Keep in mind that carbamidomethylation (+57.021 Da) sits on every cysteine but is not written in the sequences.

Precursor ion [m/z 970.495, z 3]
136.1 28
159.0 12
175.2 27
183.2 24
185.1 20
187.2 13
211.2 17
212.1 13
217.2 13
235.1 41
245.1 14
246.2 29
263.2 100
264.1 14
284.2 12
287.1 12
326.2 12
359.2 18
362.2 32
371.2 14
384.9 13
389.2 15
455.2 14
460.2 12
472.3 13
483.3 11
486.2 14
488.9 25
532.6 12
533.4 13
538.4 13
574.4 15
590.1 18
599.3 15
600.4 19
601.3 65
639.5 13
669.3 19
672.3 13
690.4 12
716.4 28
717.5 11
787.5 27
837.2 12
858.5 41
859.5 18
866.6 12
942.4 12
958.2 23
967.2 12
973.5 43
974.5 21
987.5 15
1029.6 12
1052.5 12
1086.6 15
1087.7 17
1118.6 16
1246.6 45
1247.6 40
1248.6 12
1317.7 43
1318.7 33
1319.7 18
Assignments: 175.2 y(1); 246.2 y(2); 359.2 y(3); 472.3 y(4); 601.3 y(5); 716.4 y(6); 787.5 y(7); 858.5 y(8); 973.5 y(9); 1086.6 y(10); 1246.6 y(11); 1317.7 y(12); 263.2 b(2); 362.2 b(3); 245.1 b(2)-H2O; 235.1 a(2); 136.1 Imm-Y; 717.5 y(6) isotope; 859.5 y(8) isotope; 974.5 y(9) isotope; 1247.6 y(11) isotope; 1318.7 y(12) isotope
Candidate: VYVPFSATSVSQAAAIACLDAADELLAR, 0.99
Modifications: only the fixed ones
Elemental formula: C128H205N33O42S
Bonds covered: 14 of 27
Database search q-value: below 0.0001
Source protein: Aromatic amino acid aminotransferase (pat, A0R5X8)
Taxon: Mycolicibacterium smegmatis
Residues whose order the peaks leave open: V1-Y2, P4-I16

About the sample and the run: Taxon: Mycolicibacterium smegmatis. Recorded for this sample: material: whole cells; medium: Middlebrook 7H9; time: mid-exponential phase (OD600 0.8); genotype: nagA deletion mutant. The peptides result from digestion with trypsin. The instrument was Orbitrap Fusion. The fragment scans are low resolution (about ±0.5 m/z).